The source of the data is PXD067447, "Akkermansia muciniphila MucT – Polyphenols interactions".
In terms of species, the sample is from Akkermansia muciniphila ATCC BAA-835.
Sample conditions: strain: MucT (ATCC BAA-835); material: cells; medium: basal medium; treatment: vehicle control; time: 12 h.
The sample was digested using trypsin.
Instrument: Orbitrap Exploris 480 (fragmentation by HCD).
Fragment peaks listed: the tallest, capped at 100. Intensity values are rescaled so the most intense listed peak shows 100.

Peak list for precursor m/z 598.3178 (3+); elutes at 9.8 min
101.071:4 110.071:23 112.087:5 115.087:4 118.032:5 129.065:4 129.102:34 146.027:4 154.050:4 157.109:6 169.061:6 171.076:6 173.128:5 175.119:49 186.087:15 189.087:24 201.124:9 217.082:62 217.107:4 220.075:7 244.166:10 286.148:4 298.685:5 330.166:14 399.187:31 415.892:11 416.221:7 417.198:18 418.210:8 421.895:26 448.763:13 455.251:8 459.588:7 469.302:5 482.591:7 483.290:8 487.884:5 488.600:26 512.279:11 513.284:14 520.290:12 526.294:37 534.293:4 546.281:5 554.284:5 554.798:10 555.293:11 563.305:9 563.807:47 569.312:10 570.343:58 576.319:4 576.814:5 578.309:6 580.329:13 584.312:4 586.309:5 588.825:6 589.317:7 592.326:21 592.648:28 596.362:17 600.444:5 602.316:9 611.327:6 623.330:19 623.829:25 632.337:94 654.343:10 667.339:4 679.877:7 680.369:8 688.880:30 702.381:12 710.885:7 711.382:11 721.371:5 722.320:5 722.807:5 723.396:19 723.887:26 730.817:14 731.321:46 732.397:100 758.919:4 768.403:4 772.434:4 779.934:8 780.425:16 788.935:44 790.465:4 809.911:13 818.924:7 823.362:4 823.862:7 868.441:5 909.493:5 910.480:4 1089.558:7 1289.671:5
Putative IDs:
  SEISIHTESGRPPARR (prob. 99%)
Mods: none; Calculated mass: 1791.9340 Da; Mass error: -1.3 ppm; Share of listed intensity explained: 61%; Source protein: Aerotolerance regulator N-terminal domain-containing protein (Amuc_1165, B2URA5); Neutral mass: 1791.932 Da; Order taken from the database: S9-R11, P12-R15
Peak annotations:
175.119 → y1
596.362 → y5
298.685 → y5++
448.763 → y8++
513.284 → y9++
563.807 → y10++
632.337 → y11++
688.880 → y12++
732.397 → y13++
488.600 → y13+++
788.935 → y14++
526.294 → y14+++
569.312 → y15+++
217.082 → b2
330.166 → b3
417.198 → b4
667.339 → b6
809.911 → b15++
157.109 → y1-H2O
554.798 → y10-H2O++
555.293 → y10-NH3++
623.330 → y11-H2O++
623.829 → y11-NH3++
679.877 → y12-H2O++
680.369 → y12-NH3++
723.396 → y13-H2O++
723.887 → y13-NH3++
779.934 → y14-H2O++
780.425 → y14-NH3++
399.187 → b4-H2O
189.087 → a2
592.648 → p-NH3+++
173.128 → int IS-CO
201.124 → int IS
110.071 → immonium H
112.087 → immonium R-NH3